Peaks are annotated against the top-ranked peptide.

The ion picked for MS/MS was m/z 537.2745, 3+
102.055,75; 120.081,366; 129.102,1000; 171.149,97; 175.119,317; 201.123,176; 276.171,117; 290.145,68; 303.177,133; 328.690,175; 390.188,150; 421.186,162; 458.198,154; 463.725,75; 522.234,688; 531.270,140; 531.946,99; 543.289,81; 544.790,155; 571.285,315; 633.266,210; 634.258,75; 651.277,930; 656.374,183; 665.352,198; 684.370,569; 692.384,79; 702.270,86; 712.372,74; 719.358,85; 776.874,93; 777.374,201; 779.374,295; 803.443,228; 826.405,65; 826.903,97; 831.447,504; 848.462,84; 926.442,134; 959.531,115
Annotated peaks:
* 175.12 = y1
* 290.15 = y2
* 421.19 = y3
* 522.23 = y4
* 651.28 = y5
* 779.37 = y6
* 390.19 = y6++
* 926.44 = y7
* 463.73 = y7++
* 712.37 = y11++
* 458.20 = b4
* 571.29 = b5
* 684.37 = b6
* 959.53 = b8
* 544.79 = b9++
* 633.27 = y5-H2O
* 543.29 = a5
* 656.37 = a6
* 531.27 = parent-H2O+++
* 276.17 = int. FK
* 102.06 = E immonium
* 120.08 = F immonium
Rank 1: GEDRIIFKETMDR 0.99
PTMs: none; Formula: C68H112N20O23S; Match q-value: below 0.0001; From protein: Carbamoyl phosphate synthase large chain (carB, B2UPH5); Protein positions: 126-138; Species: Akkermansia muciniphila

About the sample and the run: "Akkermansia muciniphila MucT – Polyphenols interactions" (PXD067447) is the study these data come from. The sample under study is from Akkermansia muciniphila ATCC BAA-835. Sample details: strain: MucT (ATCC BAA-835); material: cells; medium: basal medium; treatment: vehicle control; time: 12 h. Protease used: trypsin. These are HCD spectra acquired on Orbitrap Exploris 480.